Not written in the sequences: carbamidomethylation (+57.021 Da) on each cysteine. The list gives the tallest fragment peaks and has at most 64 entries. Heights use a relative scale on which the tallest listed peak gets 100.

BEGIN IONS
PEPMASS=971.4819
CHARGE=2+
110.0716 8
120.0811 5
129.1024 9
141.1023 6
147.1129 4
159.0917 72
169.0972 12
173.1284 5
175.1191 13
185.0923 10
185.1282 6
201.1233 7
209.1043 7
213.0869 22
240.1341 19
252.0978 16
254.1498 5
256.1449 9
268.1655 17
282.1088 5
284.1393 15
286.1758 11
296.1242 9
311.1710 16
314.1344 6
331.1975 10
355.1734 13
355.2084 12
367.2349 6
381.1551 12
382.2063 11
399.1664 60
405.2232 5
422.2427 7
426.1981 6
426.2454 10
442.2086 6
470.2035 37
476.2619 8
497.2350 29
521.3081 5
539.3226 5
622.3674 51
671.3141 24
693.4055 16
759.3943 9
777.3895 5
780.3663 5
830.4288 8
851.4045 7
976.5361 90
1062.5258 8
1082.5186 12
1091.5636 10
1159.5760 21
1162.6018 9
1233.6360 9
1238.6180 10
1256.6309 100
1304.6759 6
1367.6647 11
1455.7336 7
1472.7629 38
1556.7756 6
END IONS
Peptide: DPWAPAAAADPWAPVAHAK, probability 99%
Calculated monoisotopic mass: 1940.9533 Da | Intensity explained: 67% | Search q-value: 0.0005 | Precursor neutral mass: 1940.949 Da | Order not shown by the fragments: D1-P2, P5-A6, P11-W12, P14-V15, H17-A18
Assignments:
110.07	imm H
129.10	y1-H2O
141.10	AP-CO internal
147.11	y1
159.09	imm W
169.10	AP internal
185.09	a2
201.12	y2-NH3
209.10	AH internal
213.09	b2
240.13	APA internal
256.14	PW-CO internal
268.17	APV internal
284.14	PW internal
311.17	APAA internal
355.17	PWA internal
355.21	y3
381.16	b3-H2O
382.21	PAAAA internal
399.17	b3
405.22	PVAH internal
426.25	y4
442.21	a4
470.20	b4
476.26	PVAHA internal
497.24	PAAAAD internal
622.37	y6
693.41	y7
780.37	b8
851.40	b9
976.54	y9
1091.56	y10
1162.60	y11
1233.64	y12
1304.68	y13
1455.73	y15-NH3
1472.76	y15

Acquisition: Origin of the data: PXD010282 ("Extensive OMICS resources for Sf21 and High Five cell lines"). Species listed for the study: Spodoptera frugiperda and Trichoplusia ni. Experimental condition: strain: Sf21; material: cells; extract: tryptic peptides, high pH reversed-phase prefractionated; method: MaxQuant Andromeda peak list, HCD FTMS. Enzymatic digestion was performed using trypsin. Fragment peaks have been charge-reduced to 1+ wherever their charge could be determined.